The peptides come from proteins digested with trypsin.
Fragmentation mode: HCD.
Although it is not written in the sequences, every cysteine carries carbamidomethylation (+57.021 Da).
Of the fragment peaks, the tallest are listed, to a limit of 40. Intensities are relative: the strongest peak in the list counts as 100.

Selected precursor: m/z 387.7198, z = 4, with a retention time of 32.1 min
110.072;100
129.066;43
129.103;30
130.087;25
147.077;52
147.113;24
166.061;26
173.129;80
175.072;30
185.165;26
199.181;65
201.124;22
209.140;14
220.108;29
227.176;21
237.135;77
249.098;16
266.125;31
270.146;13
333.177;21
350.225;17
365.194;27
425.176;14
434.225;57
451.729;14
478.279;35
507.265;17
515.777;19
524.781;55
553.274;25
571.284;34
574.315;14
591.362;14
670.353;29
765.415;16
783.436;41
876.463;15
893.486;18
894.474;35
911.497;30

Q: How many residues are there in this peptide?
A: Residue count: 14.

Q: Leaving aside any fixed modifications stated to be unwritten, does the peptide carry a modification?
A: No, none to report.

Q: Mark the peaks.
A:
m/z 147.11: y1
m/z 333.18: y3
m/z 434.23: y4
m/z 571.28: y5
m/z 670.35: y6
m/z 783.44: y7
m/z 911.50: y8
m/z 524.78: y9²⁺
m/z 574.32: y10²⁺
m/z 175.07: b2
m/z 129.10: y1-H2O
m/z 130.09: y1-NH3
m/z 553.27: y5-H2O
m/z 893.49: y8-H2O
m/z 894.47: y8-NH3
m/z 515.78: y9-H2O²⁺
m/z 270.15: b3-H2O
m/z 147.08: a2
m/z 173.13: internal SL-CO
m/z 199.18: internal LI-CO
m/z 201.12: internal SL
m/z 209.14: internal VH-CO
m/z 227.18: internal LI
m/z 237.14: internal VH
m/z 266.13: internal HQ
m/z 365.19: internal VHQ
m/z 425.18: internal HTGE
m/z 478.28: internal IVHQ
m/z 110.07: Imm-H

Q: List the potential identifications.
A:
1. SSLIVHQIVHTGEK (99%)

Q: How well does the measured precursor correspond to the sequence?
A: Error +2.2 ppm vs. calculated m/z 387.7190.

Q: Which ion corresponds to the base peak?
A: The identity of the m/z 110.072 peak is Imm-H: the immonium ion of histidine.